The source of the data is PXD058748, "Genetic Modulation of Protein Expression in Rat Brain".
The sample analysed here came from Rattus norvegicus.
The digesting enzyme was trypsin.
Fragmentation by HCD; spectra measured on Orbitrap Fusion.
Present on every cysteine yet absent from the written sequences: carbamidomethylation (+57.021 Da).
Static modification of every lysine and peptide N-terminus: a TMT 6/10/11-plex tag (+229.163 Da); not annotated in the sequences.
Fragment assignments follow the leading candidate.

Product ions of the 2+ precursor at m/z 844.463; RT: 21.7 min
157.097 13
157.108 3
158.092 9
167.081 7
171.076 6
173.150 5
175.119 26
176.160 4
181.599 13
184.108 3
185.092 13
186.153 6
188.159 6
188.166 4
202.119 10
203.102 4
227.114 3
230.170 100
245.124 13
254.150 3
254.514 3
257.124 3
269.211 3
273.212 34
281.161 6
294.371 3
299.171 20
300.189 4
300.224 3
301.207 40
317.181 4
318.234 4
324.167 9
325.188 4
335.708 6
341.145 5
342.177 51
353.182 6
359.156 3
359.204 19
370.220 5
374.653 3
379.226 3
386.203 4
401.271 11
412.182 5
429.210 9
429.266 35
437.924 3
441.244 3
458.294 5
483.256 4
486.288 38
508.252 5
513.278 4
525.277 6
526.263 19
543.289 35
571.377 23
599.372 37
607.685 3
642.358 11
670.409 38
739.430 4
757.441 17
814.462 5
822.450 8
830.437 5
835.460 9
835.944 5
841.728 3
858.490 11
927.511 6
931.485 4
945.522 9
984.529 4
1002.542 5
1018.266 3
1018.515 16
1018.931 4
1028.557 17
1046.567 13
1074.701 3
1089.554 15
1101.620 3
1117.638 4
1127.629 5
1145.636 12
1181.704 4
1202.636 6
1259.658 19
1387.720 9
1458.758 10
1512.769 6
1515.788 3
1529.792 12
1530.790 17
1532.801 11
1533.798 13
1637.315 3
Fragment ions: y(1) at 175.119 | y(3) at 359.204 | y(5) at 543.289 | y(6) at 642.358 | y(8) at 830.437 | y(9) at 931.485 | y(10) at 1018.515 | y(11) at 1089.554 | y(12) at 1202.636 | y(13) at 1259.658 | y(14) at 1387.720 | b(1) at 301.207 | b(2) at 429.266 | b(3) at 486.288 | b(4) at 599.372 | b(5) at 670.409 | b(6) at 757.441 | b(7) at 858.490 | b(8) at 945.522 | b(9) at 1046.567 | b(10) at 1145.636 | y(1)-18 at 157.108 | y(1)-17 at 158.092 | y(2)-17 at 245.124 | y(3)-17 at 342.177 | y(4)-17 at 429.210 | y(5)-18 at 525.277 | y(5)-17 at 526.263 | b(6)-18 at 739.430 | b(8)-18 at 927.511 | b(9)-18 at 1028.557 | b(10)-18 at 1127.629 | a(1) at 273.212 | a(2) at 401.271 | a(3) at 458.294 | a(4) at 571.377 | a(10) at 1117.638 | precursor-18(2+) at 835.460 | precursor-17(2+) at 835.944 | int. PS-28 at 157.097 | int. PS-18 at 167.081 | int. PS at 185.092 | int. QGL at 299.171 | intact tag at 230.170
Candidate: AQGLASTSTVPSPSR, 0.99
Formula: C68[13C]4H123N20[15N]O25 | Theoretical neutral mass: 1686.9104 Da | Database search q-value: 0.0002 | From protein: AN1-type zinc finger protein 2B (Zfand2b, Q4KLG9) | Protein positions: 152-166 | Organism: Rattus norvegicus | Residues the ladder does not order: P11-S12, P13-S14